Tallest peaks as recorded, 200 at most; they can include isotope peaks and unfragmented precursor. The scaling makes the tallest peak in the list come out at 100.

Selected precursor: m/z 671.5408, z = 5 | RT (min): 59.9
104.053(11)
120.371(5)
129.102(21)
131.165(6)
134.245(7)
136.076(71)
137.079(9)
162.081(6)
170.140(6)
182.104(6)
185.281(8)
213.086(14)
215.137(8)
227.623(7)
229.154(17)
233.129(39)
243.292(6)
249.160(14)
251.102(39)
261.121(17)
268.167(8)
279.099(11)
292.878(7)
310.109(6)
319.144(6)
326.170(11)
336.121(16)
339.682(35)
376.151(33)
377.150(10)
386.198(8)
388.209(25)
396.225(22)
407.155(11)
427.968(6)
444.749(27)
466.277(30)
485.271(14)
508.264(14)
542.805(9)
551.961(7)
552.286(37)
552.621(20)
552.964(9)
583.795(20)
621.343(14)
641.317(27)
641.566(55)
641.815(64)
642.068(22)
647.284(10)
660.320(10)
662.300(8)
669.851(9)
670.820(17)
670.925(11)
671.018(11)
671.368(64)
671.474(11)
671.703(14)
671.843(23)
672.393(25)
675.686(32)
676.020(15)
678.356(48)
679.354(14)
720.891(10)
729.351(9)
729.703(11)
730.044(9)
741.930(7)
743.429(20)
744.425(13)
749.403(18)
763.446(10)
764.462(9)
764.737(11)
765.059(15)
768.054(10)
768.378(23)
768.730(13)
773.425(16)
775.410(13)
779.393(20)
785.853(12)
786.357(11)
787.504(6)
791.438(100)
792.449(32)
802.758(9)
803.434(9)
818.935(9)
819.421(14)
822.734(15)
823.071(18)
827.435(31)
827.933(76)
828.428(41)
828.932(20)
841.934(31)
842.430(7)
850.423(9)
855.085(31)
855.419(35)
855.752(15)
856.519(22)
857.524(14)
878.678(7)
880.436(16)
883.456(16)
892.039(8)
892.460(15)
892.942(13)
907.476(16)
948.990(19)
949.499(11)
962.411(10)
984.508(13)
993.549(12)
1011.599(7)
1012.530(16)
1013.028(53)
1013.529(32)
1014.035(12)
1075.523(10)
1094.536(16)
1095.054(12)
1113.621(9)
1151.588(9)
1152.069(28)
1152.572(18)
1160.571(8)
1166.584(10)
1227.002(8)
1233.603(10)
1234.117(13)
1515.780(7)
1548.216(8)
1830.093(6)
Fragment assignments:
508.264  y4
621.343  y5 +L
749.403  y6 +Q
880.436  y7 +M
993.549  y8 +I
779.393  y13(2+)
827.933  y14(2+) +P
552.286  y14(3+)
892.460  y15(2+) +E
948.990  y16(2+) +L
984.508  y17(2+) +A
1013.028  y18(2+) +G
675.686  y18(3+)
1094.536  y19(2+) +Y
1152.069  y20(2+) +D
768.378  y20(3+)
1233.603  y21(2+) +Y
822.734  y21(3+)
855.085  y22(3+) +P
466.277  b4
678.356  b6 +PD
339.682  b6(2+)
791.438  b7 +L
396.225  b7(2+)
444.749  b8(2+) +P
1166.584  b10 +YD
583.795  b10(2+)
729.351  b13(2+) +YGA
850.423  b15(2+) +LE
129.102  y1-H2O
818.935  y14-H2O(2+)
819.421  y14-NH3(2+)
883.456  y15-H2O(2+)
773.425  b7-H2O
763.446  a7
213.086  internal PD
233.129  internal PY-CO
251.102  internal YD-CO
261.121  internal PY
279.099  internal YD
326.170  internal LPD
336.121  internal DYG
376.151  internal PYD
388.209  internal LHH
407.155  internal DYGA
104.053  M immonium
136.076  Y immonium
137.079  Y immonium iso1
552.621  y14(3+) iso1
676.020  y18(3+) iso1
679.354  b6 iso1
823.071  y21(3+) iso1
828.428  y14(2+) iso1
828.932  y14(2+) iso2
855.419  y22(3+) iso1
855.752  y22(3+) iso2
949.499  y16(2+) iso1
1013.529  y18(2+) iso1
1014.035  y18(2+) iso2
1152.572  y20(2+) iso1
Top hit: KHSLPDLPYDYGALEPHIN[+0.9840]AQIMQLHHSK
Reliability: possible, 50%
Alternative assignments: KHSLPDLPYDYGALEPHINAQ[+0.9840]IMQLHHSK, possible, 45%
Too few site-determining ions to place the modification firmly.
Protein: Superoxide dismutase [Mn], mitochondrial (SOD2, P04179)
Protein positions: 25-53

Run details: The sample was taken from Homo sapiens. Fragmented by HCD.